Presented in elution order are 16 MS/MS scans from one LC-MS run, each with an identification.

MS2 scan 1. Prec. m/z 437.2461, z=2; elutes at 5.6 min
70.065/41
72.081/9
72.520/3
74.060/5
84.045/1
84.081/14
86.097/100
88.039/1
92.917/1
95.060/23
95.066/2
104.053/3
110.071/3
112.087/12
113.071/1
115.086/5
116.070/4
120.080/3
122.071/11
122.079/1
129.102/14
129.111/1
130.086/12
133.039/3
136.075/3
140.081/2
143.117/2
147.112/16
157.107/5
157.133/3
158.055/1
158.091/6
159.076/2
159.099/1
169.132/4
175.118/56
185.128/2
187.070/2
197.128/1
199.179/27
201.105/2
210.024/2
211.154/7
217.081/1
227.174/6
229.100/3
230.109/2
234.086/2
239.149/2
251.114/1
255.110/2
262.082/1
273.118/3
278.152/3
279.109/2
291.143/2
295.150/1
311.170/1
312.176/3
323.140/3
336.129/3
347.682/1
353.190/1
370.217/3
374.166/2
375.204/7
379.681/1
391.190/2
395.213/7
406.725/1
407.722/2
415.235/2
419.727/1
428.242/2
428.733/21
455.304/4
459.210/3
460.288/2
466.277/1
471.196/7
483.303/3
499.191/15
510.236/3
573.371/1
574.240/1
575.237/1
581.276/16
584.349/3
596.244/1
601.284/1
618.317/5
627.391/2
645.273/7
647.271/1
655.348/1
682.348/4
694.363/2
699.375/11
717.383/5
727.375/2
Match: RVNITDR
Posterior probability: 0.99
Close rivals: none
Interpreted peaks: imm(V) 72.081, imm(T) 74.060, imm(L/I) 86.097, imm(D) 88.039, imm(R-NH3) 112.087, a1 129.111, y1-H2O 157.107, y1-NH3 158.091, y1 175.118, b2-NH3 239.149, y2-NH3 273.118, b3-NH3 353.190, b3 370.217, y3-NH3 374.166, y3 391.190, p-H2O++ 428.242, p-NH3++ 428.733, a4 455.304, b4-NH3 466.277, b4 483.303, b5 584.349, y5 618.317, b6-NH3 682.348, b6 699.375, y6 717.383

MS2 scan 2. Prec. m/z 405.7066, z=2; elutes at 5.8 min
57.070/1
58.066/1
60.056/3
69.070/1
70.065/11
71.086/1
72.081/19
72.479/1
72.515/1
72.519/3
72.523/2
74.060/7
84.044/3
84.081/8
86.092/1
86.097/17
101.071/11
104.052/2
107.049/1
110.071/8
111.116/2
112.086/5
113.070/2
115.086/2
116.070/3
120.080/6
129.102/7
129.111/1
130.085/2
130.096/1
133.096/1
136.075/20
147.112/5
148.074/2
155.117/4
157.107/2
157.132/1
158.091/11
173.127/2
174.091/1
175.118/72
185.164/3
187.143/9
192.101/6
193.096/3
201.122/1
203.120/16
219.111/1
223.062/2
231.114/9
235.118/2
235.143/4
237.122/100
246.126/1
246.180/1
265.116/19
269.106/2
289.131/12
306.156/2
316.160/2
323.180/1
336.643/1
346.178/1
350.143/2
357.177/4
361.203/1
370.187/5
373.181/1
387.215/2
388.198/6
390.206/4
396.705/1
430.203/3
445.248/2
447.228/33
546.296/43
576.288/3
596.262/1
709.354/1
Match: TYVGGGTR
Posterior probability: 0.99
Close rivals: none
Interpreted peaks: imm(V) 72.081, a1 74.060, imm(R-NH3) 112.086, imm(R) 129.111, imm(Y) 136.075, y1-H2O 157.107, y1-NH3 158.091, y1 175.118, a2 237.122, b2 265.116, y3-NH3 316.160, b3-H2O 346.178, y4-NH3 373.181, y4 390.206, p-H2O++ 396.705, y5-NH3 430.203, y5 447.228, y6 546.296, y7 709.354

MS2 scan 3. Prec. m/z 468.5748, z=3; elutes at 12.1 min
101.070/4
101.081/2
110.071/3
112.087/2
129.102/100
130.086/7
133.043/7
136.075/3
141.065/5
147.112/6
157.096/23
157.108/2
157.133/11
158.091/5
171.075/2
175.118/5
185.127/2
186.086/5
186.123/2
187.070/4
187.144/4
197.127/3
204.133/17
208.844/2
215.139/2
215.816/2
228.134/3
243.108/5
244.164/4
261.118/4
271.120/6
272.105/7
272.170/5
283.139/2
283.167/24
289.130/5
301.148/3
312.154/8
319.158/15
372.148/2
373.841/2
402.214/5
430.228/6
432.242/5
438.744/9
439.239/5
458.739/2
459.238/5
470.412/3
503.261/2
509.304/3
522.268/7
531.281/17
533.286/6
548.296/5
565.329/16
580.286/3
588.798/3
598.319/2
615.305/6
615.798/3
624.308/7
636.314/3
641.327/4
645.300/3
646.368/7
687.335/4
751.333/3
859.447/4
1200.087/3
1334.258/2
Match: GVADGQPVDHRPR
Posterior probability: 0.99
Close rivals: none
Interpreted peaks: imm(Q) 101.070, imm(H) 110.071, imm(R-NH3) 112.087, a2 129.102, b2 157.096, y1-H2O 157.108, y1-NH3 158.091, y1 175.118, internal GQ 186.086, internal AD 187.070, internal PV 197.127, b3 228.134, y2 272.170, internal GQP 283.139, y4++ 283.167, internal PVD 312.154, internal ADGQ 372.148, y7-NH3++ 430.228, y7++ 438.744, y9-H2O++ 522.268, y9++ 531.281, y4-NH3 548.296, y4 565.329, y10-NH3++ 580.286, y10++ 588.798, b12++ 615.305, y11-NH3++ 615.798, y11++ 624.308, y7-NH3 859.447

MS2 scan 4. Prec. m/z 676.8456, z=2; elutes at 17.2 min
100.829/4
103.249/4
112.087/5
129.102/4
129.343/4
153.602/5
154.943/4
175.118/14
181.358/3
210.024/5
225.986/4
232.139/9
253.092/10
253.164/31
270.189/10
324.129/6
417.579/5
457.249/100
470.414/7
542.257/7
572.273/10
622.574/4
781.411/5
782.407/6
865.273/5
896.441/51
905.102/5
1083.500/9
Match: IRPTTPDDPQGR
Posterior probability: 0.90
Close rivals: none
Interpreted peaks: imm(R-NH3) 112.087, y1 175.118, y2 232.139, b2-NH3 253.164, b2 270.189, y4 457.249, y10++ 542.257, y5 572.273, b7 781.411, b8 896.441, y10 1083.500

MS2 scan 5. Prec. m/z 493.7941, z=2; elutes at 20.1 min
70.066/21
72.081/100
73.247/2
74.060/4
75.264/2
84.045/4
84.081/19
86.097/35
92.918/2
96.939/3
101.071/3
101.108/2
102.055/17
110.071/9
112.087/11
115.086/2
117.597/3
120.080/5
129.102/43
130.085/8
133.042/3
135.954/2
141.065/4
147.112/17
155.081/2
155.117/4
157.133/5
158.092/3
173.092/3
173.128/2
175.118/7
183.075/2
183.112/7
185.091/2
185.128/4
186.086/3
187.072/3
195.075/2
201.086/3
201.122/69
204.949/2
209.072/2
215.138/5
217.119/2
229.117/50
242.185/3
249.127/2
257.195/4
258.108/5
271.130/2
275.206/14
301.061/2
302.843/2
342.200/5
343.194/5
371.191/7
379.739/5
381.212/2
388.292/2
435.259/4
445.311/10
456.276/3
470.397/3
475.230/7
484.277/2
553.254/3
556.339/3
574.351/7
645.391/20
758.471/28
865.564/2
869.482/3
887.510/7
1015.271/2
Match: VELAEGLKK
Posterior probability: 0.99
Close rivals: none
Interpreted peaks: imm(V) 72.081, imm(E-H2O) 84.045, imm(K-NH3) 84.081, imm(L/I) 86.097, imm(K) 101.108, imm(E) 102.055, y1-H2O 129.102, y1-NH3 130.085, y1 147.112, internal LA-CO 157.133, internal AE-CO 173.092, internal AE-H2O 183.075, internal LA 185.128, internal EG 187.072, internal AE 201.086, a2 201.122, b2 229.117, internal LK 242.185, y2-H2O 257.195, internal AEG 258.108, y2 275.206, b3 342.200, internal LAEG 371.191, y7++ 379.739, y3 388.292, y8-H2O++ 435.259, y4 445.311, y5-H2O 556.339, y5 574.351, y6 645.391, y7 758.471, y8 887.510

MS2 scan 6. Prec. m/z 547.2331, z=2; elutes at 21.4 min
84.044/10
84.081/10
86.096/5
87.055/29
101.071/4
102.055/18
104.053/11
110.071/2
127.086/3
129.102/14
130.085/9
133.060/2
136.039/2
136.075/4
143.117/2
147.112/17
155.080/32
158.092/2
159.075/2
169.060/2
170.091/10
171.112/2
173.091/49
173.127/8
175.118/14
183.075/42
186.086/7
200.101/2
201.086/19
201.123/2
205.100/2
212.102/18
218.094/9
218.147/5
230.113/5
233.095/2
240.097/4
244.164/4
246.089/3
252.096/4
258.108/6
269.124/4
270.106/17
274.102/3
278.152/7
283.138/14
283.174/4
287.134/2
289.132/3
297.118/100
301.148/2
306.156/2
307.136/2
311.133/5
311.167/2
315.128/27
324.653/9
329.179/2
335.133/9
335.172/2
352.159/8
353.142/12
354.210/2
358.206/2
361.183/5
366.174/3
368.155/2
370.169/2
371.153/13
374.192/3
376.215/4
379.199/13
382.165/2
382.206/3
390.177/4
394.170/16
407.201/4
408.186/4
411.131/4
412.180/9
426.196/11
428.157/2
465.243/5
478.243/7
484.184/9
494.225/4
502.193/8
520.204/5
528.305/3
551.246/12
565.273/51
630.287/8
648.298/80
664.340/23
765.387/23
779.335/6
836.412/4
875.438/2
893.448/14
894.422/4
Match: EANMPGDTMK
Posterior probability: 0.99
Close rivals: none
Interpreted peaks: imm(E-H2O) 84.044, imm(K-NH3) 84.081, imm(N) 87.055, a1 102.055, imm(M) 104.053, internal PG-CO 127.086, y1-H2O 129.102, y1-NH3 130.085, y1 147.112, internal PG 155.080, internal AN-CO 158.092, a2 173.091, b2-H2O 183.075, internal AN 186.086, b2 201.086, internal TM-CO 205.100, internal NM-CO 218.094, internal TM 233.095, internal NM 246.089, internal PGD 270.106, internal GDT 274.102, y2 278.152, a3 287.134, b3-H2O 297.118, b3 315.128, y6++ 324.653, internal PGDT 371.153, y3 379.199, y7++ 390.177, b4-H2O 428.157, y4 494.225, internal PGDTM 502.193, y5 551.246, y6-H2O 630.287, y6 648.298, y7 779.335

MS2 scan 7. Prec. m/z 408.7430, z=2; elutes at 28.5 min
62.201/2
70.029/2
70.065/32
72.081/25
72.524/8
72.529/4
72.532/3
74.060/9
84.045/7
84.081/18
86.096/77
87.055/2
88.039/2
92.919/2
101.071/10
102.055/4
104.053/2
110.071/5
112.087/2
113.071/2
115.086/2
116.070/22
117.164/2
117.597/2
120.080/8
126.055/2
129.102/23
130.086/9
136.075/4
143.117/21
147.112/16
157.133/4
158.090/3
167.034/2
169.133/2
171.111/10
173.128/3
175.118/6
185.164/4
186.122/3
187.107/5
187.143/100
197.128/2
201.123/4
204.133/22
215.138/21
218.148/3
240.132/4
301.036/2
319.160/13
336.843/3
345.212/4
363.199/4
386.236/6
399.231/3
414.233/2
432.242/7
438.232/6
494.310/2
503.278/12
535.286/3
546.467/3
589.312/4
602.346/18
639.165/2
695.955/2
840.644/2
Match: TLVALDGK
Posterior probability: 0.99
Close rivals: none
Interpreted peaks: imm(V) 72.081, a1 74.060, imm(K-NH3) 84.081, imm(L/I) 86.096, imm(D) 88.039, y1-H2O 129.102, y1-NH3 130.086, internal VA-CO 143.117, y1 147.112, internal VA 171.111, y2-H2O 186.122, y2-NH3 187.107, a2 187.143, b2-H2O 197.128, y2 204.133, b2 215.138, y3 319.160, y4-H2O 414.233, y4 432.242, y5 503.278, y6 602.346

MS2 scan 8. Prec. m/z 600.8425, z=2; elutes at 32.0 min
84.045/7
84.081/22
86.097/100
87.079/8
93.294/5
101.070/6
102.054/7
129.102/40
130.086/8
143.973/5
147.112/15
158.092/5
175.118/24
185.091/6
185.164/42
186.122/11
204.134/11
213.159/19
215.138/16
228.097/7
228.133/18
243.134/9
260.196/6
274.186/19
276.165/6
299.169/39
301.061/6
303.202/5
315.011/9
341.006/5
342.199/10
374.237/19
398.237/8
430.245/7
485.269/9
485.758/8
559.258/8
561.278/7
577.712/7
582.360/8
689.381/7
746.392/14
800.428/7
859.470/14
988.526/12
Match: LVELGKGELDK
Posterior probability: 0.99
Close rivals: none
Interpreted peaks: imm(E-H2O) 84.045, imm(K-NH3) 84.081, imm(L/I) 86.097, imm(E) 102.054, y1-H2O 129.102, y1-NH3 130.086, y1 147.112, a2 185.164, b2 213.159, b3 342.199, y8++ 430.245, y9-H2O++ 485.758, y5 561.278, y6 689.381, y7 746.392, y9 988.526

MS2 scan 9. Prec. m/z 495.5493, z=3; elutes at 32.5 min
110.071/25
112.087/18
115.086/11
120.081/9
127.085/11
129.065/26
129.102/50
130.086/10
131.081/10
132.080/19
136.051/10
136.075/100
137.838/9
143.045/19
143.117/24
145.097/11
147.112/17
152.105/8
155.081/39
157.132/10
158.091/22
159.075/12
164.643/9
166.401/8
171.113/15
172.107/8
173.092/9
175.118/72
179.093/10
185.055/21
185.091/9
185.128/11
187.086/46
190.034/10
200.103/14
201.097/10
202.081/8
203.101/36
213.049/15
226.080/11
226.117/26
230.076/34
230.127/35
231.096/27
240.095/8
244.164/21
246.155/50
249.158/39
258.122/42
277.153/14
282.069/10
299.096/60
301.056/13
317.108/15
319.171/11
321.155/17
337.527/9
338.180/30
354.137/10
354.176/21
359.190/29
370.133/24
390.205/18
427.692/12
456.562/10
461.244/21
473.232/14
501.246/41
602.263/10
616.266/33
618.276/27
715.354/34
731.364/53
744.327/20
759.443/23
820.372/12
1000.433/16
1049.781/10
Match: DNSAPGAQQDYYR
Posterior probability: 0.99
Close rivals: none
Interpreted peaks: imm(R-NH3) 112.087, imm(Y) 136.075, y1-NH3 158.091, y1 175.118, a2 202.081, b2-NH3 213.049, internal APG 226.117, b2 230.076, b3-H2O 299.096, b3 317.108, y2-NH3 321.155, y2 338.180, internal PGAQ 354.176, b4-H2O 370.133, y6-H2O++ 427.692, y3 501.246, y4 616.266, y5 744.327

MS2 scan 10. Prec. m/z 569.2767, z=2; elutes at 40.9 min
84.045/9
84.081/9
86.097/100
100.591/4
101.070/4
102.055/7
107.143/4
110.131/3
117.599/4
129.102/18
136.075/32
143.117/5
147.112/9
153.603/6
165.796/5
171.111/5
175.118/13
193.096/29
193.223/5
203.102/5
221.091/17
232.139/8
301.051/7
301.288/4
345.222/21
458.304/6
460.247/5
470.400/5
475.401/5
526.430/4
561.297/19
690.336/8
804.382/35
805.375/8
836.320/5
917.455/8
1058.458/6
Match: GYINETDLGR
Posterior probability: 0.99
Close rivals: none
Interpreted peaks: imm(E-H2O) 84.045, imm(L/I) 86.097, imm(E) 102.055, imm(Y) 136.075, internal LG-CO 143.117, internal LG 171.111, y1 175.118, a2 193.096, b2 221.091, y2 232.139, y3 345.222, y4 460.247, y5 561.297, y6 690.336, y7 804.382, y8 917.455

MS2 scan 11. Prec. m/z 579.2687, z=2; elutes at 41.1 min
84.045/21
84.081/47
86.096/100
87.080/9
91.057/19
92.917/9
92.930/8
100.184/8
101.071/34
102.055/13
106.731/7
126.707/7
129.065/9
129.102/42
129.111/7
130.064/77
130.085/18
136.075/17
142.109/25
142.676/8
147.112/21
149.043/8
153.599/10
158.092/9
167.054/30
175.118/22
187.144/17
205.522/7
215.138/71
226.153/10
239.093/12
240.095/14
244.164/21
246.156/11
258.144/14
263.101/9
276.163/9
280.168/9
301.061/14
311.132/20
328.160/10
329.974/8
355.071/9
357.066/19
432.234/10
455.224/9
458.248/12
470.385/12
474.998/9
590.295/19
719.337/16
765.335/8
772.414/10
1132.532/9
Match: [-17.0265]-QAQQESAWAR
Posterior probability: 0.90
Close rivals: none
Interpreted peaks: a1 84.045, imm(Q) 101.071, imm(E) 102.055, y1-NH3 158.092, y1 175.118, y2 246.156, b3 311.132, y3 432.234, y5 590.295, y6 719.337

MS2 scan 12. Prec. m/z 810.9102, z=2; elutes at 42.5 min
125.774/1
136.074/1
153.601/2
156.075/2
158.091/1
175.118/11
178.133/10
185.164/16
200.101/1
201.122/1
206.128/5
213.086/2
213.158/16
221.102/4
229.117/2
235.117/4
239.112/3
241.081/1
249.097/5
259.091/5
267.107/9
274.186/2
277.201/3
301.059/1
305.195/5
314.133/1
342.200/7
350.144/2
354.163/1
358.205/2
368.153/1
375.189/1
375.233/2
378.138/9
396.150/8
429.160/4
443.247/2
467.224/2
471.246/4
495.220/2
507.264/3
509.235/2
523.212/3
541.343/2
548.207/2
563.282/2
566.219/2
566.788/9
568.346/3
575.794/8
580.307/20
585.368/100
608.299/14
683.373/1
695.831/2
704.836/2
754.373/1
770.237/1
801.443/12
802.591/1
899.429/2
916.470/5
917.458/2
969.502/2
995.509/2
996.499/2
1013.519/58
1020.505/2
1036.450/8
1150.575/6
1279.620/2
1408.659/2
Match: LVEEHPDTDPLTVR
Posterior probability: 0.99
Close rivals: none
Interpreted peaks: y1-NH3 158.091, y1 175.118, a2 185.164, internal TV 201.122, internal PD 213.086, b2 213.158, internal VE 229.117, internal HP 235.117, internal EH-CO 239.112, internal EE-H2O 241.081, internal EH-H2O 249.097, internal EE 259.091, internal EH 267.107, y2 274.186, internal PDT 314.133, b3 342.200, internal HPD 350.144, y3-NH3 358.205, y3 375.233, internal EEH-H2O 378.138, internal EEH 396.150, internal PDTD 429.160, a4 443.247, b4 471.246, internal VEEH 495.220, y9++ 507.264, y10-H2O++ 566.788, y5-NH3 568.346, y10++ 575.794, a5 580.307, y5 585.368, b5 608.299, y6-NH3 683.373, y12-H2O++ 695.831, y12++ 704.836, y13++ 754.373, y7 801.443, y8 916.470, y9-H2O 995.509, y9-NH3 996.499, y9 1013.519, b9 1036.450, y10 1150.575, y11 1279.620, y12 1408.659

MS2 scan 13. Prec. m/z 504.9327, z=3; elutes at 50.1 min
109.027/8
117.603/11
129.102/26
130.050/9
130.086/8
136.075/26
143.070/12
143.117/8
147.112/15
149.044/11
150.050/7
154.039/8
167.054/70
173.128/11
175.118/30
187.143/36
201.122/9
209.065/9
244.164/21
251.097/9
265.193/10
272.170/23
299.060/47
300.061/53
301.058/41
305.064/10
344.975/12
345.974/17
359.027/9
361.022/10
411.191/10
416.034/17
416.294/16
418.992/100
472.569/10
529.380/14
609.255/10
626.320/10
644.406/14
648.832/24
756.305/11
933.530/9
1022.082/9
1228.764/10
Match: PPSESEELDLLKR
Posterior probability: 0.90
Close rivals: none
Interpreted peaks: y1 175.118, y4++ 265.193, b4 411.191, y3 416.294, y4 529.380, b6-H2O 609.255, y5 644.406, b7 756.305

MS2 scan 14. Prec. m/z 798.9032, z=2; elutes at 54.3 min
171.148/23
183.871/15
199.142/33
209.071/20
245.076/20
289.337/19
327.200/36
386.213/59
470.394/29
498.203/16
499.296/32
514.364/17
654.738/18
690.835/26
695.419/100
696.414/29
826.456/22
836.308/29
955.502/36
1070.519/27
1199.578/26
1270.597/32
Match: VVQAEDEMPVLPNR
Posterior probability: 0.99
Close rivals: none
Interpreted peaks: a2 171.148, b2 199.142, internal ED 245.076, b3 327.200, y3 386.213, y4 499.296, y12-H2O++ 690.835, y6 695.419, y7 826.456, y8 955.502, y9 1070.519, y10 1199.578, y11 1270.597

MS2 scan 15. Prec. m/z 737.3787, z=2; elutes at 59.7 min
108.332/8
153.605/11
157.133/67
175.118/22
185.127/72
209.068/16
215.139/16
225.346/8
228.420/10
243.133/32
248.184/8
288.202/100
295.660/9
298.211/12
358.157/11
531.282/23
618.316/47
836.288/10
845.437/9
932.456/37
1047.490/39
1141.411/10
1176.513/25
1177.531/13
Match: ALLEDSNLSGADLR
Posterior probability: 0.99
Close rivals: none
Interpreted peaks: a2 157.133, y1 175.118, b2 185.127, internal LE-CO 215.139, internal LE 243.133, y2 288.202, b3 298.211, internal LED 358.157, y5 531.282, y6 618.316, y8 845.437, y10 1047.490

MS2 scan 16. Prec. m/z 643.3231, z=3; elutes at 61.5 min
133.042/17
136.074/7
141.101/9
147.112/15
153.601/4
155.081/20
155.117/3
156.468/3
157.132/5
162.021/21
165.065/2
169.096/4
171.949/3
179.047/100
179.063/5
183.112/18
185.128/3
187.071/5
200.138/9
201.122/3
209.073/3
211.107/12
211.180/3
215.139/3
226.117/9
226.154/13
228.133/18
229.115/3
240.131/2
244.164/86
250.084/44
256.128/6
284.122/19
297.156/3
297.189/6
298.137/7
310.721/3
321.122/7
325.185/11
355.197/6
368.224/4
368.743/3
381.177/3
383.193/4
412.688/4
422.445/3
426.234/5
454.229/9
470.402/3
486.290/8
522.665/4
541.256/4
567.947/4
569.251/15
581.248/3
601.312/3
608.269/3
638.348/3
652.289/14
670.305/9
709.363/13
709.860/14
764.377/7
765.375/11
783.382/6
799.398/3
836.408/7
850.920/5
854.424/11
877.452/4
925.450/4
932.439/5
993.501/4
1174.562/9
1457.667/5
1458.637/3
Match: INPGEPAEKDLYDLEPK
Posterior probability: 0.99
Close rivals: none
Interpreted peaks: imm(Y) 136.074, y1 147.112, a2 200.138, b2-NH3 211.107, y2-H2O 226.154, b2 228.133, y2 244.164, internal PGE 284.122, a3 297.189, internal EPA 298.137, b3 325.185, y3-H2O 355.197, internal PGEP 381.177, internal PAEK 426.234, y4 486.290, internal PAEKD 541.256, internal PGEPAE 581.248, y5 601.312, y12++ 709.363, y12++ isotope 709.860, y6 764.377, y13-NH3++ 765.375, y15++ 850.920, y7 877.452

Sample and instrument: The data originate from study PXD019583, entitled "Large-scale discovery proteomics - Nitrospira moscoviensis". The analysed material came from Nitrospira moscoviensis. Conditions of this sample: run type: fraction series; strain: M-1; genome: NZ_CP011801.1; material: cells; medium: NOB mineral salts medium with nitrite; setting: membrane bioreactor, steady state; extract: soluble protein fraction, high pH reversed-phase fractionated; fraction: high pH fraction 2. The proteins underwent trypsin digestion. The peptides were measured on Q Exactive.